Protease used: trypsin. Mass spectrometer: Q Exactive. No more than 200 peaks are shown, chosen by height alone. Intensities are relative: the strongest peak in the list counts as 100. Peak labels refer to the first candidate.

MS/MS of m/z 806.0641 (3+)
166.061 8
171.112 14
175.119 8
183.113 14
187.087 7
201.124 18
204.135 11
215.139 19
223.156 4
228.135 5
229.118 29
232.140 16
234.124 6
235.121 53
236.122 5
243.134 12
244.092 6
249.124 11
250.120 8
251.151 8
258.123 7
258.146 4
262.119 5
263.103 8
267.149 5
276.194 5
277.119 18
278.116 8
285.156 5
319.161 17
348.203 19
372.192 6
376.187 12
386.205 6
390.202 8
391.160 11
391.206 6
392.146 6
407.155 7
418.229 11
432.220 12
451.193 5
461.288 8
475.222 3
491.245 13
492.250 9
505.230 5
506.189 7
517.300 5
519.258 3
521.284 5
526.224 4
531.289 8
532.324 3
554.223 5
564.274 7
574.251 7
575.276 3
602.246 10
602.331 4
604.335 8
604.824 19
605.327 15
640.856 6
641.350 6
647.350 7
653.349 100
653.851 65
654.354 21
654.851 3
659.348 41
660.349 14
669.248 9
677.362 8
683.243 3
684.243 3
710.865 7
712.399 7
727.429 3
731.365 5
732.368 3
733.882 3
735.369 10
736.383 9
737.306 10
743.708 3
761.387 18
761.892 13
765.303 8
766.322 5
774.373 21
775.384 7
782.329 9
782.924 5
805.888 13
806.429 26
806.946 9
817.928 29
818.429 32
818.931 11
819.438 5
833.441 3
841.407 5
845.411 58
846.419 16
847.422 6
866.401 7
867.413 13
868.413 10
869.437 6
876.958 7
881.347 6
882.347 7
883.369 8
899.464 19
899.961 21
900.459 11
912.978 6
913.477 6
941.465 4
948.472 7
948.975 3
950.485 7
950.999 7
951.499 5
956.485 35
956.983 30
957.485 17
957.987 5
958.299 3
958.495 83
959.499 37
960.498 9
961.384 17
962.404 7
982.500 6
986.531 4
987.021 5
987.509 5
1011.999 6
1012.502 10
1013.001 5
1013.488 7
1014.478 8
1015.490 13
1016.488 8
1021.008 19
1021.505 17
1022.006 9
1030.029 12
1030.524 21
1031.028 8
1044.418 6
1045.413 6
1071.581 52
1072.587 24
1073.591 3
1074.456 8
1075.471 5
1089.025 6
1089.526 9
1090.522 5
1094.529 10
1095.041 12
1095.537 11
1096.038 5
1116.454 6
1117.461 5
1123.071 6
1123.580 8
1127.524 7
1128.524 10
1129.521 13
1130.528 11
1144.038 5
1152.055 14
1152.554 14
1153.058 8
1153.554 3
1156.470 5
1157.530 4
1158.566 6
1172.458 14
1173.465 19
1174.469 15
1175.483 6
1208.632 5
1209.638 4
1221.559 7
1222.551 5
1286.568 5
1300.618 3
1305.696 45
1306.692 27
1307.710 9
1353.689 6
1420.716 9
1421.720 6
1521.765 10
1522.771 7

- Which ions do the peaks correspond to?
    175.119 y1 +R
  232.140 y2 +G
  1305.696 y13
  653.349 y13^2+
  1420.716 y14 +D
  710.865 y14^2+
  1521.765 y15 +T
  761.387 y15^2+
  817.928 y16^2+ +L
  899.464 y17^2+ +Y
  956.485 y18^2+ +N
  1021.008 y19^2+ +E
  1094.529 y20^2+ +F
  1152.055 y21^2+ +D
  229.118 b2 +ID
  376.187 b3 +F
  505.230 b4 +E
  782.329 b6 +NY
  1011.999 y19-H2O^2+
  1012.502 y19-NH3^2+
  602.246 b5-NH3
  765.303 b6-NH3
  201.124 a2
  228.135 internal GAV
  244.092 internal ADG
  391.160 internal FEN
  392.146 internal DFE
  407.155 internal ENY
  506.189 internal DFEN
  554.223 internal FENY
  653.851 y13^2+ 13C
  654.354 y13^2+ 13C2
  654.851 y13^2+ 13C3
  761.892 y15^2+ 13C
  818.429 y16^2+ 13C
  818.931 y16^2+ 13C2
  819.438 y16^2+ 13C3
  899.961 y17^2+ 13C
  900.459 y17^2+ 13C2
  956.983 y18^2+ 13C
  957.485 y18^2+ 13C2
  957.987 y18^2+ 13C3
  1013.001 y19-NH3^2+ 13C
  1021.505 y19^2+ 13C
  1022.006 y19^2+ 13C2
  1152.554 y21^2+ 13C
  1153.058 y21^2+ 13C2
  1153.554 y21^2+ 13C3
  1306.692 y13 13C
  1421.720 y14 13C
  1522.771 y15 13C

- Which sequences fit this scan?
  IDFENYLTDAHIIADGAVPEGR
Chance of being right: 99%
Probable second peptide in the scan: TPHDEWDYAGINFMMLSEQK (3+, m/z 804.69): b4 451.193, y4 491.245, y6 735.369, b7 881.347, y9 1127.524, b10 1172.458